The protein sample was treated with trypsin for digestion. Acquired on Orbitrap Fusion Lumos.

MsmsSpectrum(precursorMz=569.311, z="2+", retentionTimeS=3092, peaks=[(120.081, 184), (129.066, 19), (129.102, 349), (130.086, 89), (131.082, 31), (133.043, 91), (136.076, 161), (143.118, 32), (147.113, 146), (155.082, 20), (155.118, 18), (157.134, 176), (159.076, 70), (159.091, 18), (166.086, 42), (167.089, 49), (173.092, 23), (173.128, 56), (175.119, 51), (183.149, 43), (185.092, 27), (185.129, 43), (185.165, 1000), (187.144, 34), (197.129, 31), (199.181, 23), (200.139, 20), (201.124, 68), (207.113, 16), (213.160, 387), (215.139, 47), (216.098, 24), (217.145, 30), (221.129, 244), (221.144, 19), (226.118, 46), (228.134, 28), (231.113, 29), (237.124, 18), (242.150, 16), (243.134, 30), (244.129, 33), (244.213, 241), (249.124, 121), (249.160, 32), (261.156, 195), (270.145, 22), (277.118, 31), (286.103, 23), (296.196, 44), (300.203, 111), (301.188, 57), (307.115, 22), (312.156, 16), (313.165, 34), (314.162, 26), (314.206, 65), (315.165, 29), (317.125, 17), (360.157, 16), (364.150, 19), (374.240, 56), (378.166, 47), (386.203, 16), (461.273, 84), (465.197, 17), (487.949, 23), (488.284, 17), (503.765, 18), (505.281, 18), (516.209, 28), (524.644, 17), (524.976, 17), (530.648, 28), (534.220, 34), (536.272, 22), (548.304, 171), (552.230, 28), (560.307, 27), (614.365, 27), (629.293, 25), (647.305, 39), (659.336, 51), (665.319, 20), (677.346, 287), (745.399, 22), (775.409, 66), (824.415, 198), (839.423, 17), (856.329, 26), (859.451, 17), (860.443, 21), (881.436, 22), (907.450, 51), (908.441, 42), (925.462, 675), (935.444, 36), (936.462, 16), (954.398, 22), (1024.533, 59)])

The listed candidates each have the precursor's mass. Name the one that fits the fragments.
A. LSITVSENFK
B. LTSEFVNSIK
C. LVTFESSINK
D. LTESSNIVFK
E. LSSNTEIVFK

Answer: C
b and y ions matched to peaks: 5 for A, 5 for B, 11 for C, 3 for D and 3 for E.

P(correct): 99%
Fragment assignments: 120.08 (imm F) | 129.10 (y_1-H2O) | 130.09 (y_1-NH3) | 147.11 (y_1) | 173.13 (int VT-CO) | 185.17 (a_2) | 200.14 (int IN-CO) | 201.12 (int VT) | 213.16 (b_2) | 221.13 (int TF-CO) | 228.13 (int IN) | 231.11 (int TF-H2O) | 244.13 (y_2-NH3) | 249.12 (int TF) | 261.16 (y_2) | 277.12 (int FE) | 296.20 (b_3-H2O) | 314.21 (b_3) | 315.17 (int SIN) | 360.16 (int TFE-H2O) | 364.15 (int FES) | 374.24 (y_3) | 378.17 (int TFE) | 461.27 (b_4) | 465.20 (int TFES) | 503.77 (y_9-H2O(2+)) | 548.30 (y_5) | 560.31 (precursor-H2O(2+)) | 659.34 (b_6-H2O) | 677.35 (b_6) | 824.42 (y_7) | 859.45 (b_8-H2O) | 907.45 (y_8-H2O) | 908.44 (y_8-NH3) | 925.46 (y_8) | 1024.53 (y_9)